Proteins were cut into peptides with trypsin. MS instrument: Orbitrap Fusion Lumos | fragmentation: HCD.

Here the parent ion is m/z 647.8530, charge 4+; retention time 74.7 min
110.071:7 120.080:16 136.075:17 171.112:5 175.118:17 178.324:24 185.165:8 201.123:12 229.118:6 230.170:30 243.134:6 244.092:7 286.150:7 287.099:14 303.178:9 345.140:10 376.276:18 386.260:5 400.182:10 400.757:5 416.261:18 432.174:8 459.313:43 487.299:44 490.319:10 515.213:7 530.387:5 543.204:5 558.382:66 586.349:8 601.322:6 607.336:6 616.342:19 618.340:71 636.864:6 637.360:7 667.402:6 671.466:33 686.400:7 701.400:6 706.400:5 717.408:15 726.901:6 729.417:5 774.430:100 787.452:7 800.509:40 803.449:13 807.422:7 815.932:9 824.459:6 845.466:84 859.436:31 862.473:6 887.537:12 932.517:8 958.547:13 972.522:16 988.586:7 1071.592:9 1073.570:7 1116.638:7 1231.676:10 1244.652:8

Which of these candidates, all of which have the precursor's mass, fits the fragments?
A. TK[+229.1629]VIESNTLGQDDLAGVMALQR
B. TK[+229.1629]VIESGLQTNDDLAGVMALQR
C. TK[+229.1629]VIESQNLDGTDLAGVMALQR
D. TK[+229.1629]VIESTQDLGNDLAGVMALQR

D, TK[+229.1629]VIESTQDLGNDLAGVMALQR. Count the b and y ions that match: 18 for A, 17 for B, 17 for C and 23 for D.

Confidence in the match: very high, 99%
Identified fragments:
175.118  y1
303.178  y2
416.261  y3
487.299  y4
618.340  y5
717.408  y6
774.430  y7
845.466  y8
958.547  y9
1073.570  y10
1244.652  y12
459.313  b2
558.382  b3
671.466  b4
800.509  b5
400.757  b5²⁺
887.537  b6
988.586  b7
1116.638  b8
1231.676  b9
616.342  b9²⁺
701.400  b11²⁺
815.932  b13²⁺
286.150  y2-NH3
607.336  b9-H2O²⁺
807.422  b13-NH3²⁺
530.387  a3
171.112  int LG
201.123  int DL-CO
229.118  int DL
243.134  int IE
244.092  int QD
287.099  int GND
345.140  int TQD
400.182  int DLGN
432.174  int STQD
230.170  whole tag